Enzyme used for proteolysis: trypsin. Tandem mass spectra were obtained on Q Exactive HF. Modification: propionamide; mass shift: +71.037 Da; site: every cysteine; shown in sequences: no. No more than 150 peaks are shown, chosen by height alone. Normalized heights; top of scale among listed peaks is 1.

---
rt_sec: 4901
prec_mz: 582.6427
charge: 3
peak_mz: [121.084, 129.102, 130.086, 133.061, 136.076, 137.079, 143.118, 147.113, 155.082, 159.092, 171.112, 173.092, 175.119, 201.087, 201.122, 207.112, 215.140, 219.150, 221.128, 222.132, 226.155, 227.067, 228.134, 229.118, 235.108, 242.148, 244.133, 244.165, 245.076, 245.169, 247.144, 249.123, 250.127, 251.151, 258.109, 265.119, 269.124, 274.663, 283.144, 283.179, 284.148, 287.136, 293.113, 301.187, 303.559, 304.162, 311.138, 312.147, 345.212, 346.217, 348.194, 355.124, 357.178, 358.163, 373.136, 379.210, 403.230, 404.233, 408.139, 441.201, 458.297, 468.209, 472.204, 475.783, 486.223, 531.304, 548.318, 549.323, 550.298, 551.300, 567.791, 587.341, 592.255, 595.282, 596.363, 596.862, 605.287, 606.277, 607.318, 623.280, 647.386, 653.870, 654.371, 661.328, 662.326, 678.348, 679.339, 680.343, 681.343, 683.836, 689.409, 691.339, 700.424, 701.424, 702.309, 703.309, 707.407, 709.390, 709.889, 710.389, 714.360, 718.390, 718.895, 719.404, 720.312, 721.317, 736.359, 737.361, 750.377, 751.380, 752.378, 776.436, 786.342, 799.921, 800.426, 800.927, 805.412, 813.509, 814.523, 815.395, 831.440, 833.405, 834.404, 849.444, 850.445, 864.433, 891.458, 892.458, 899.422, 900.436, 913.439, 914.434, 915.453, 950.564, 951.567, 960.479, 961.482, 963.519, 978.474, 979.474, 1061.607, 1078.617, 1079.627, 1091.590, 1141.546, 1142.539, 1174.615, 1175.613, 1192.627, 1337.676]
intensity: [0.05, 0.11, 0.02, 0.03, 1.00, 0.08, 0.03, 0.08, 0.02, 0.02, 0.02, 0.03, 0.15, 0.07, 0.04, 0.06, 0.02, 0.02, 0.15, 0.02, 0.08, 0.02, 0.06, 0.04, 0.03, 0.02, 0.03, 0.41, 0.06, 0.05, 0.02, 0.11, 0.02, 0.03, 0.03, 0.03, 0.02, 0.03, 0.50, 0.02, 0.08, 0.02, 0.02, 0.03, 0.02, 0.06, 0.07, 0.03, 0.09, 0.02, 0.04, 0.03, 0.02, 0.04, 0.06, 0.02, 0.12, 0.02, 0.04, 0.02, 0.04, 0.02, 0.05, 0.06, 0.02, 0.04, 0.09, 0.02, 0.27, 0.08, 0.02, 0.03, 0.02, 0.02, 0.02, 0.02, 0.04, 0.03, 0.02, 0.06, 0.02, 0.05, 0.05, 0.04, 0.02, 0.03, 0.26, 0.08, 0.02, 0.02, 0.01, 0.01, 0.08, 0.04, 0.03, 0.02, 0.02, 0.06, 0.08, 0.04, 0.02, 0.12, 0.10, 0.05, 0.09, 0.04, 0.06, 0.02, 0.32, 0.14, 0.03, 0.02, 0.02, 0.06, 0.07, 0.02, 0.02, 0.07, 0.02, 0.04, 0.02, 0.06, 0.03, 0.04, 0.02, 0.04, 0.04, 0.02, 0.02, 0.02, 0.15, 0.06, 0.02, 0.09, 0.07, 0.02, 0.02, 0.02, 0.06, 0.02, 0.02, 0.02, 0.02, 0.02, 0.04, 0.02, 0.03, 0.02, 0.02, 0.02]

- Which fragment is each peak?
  [(129.102, "y1-H2O"), (130.086, "y1-NH3"), (136.076, "imm Y"), (137.079, "imm Y iso1"), (147.113, "y1"), (201.122, "DL-CO internal"), (215.140, "IT internal"), (226.155, "y2-H2O"), (227.067, "ED-H2O internal"), (229.118, "DL internal"), (242.148, "LQ internal"), (244.165, "y2"), (245.076, "ED internal"), (245.169, "y2 iso1"), (251.151, "HL internal"), (265.119, "YE-CO internal"), (283.144, "a2"), (284.148, "a2 iso1"), (293.113, "YE internal"), (311.138, "b2"), (345.212, "y3"), (346.217, "y3 iso1"), (357.178, "DLQ internal"), (358.163, "EDL internal"), (379.210, "LQH internal"), (408.139, "YED internal"), (458.297, "y4"), (475.783, "y8²⁺"), (531.304, "y9-NH3²⁺"), (587.341, "y5"), (596.363, "y10²⁺"), (596.862, "y10²⁺ iso1"), (653.870, "y11²⁺"), (654.371, "y11²⁺ iso1"), (700.424, "y6"), (701.424, "y6 iso1"), (709.390, "y12-H2O²⁺"), (709.889, "y12-NH3²⁺"), (710.389, "y12-NH3²⁺ iso1"), (718.390, "y12²⁺"), (718.895, "y12²⁺ iso1"), (799.921, "y13²⁺"), (800.426, "y13²⁺ iso1"), (800.927, "y13²⁺ iso2"), (813.509, "y7"), (950.564, "y8"), (951.567, "y8 iso1"), (1061.607, "y9-NH3"), (1078.617, "y9"), (1079.627, "y9 iso1")]

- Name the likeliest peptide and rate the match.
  {"FYEDLQHLLEITPK": "99%"}
Another precursor seems to contribute: TFVQEDIYAEFVER [z=3] - y1 175.119, b2 249.123, y2 304.162, b3 348.194, y3 403.230, y4 550.298, b5 605.287, y5 679.339, y6 750.377, b7 833.405, y7 913.439, y9 1141.546